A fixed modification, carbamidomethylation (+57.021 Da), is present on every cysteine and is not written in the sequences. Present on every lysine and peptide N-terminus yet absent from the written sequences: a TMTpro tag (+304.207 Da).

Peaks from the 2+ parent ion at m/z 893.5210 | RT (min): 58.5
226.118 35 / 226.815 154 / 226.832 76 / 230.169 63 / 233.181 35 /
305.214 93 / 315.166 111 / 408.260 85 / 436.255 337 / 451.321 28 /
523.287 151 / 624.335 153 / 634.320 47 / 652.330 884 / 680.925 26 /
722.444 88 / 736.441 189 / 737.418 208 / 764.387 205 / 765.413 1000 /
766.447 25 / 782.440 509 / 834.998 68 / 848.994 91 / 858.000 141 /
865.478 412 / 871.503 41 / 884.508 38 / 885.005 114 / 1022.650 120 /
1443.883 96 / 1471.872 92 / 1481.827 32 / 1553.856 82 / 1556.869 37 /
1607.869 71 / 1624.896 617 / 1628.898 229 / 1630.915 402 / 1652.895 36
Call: unknown

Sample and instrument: Protease for the digest: trypsin. MS used: Orbitrap Fusion Lumos.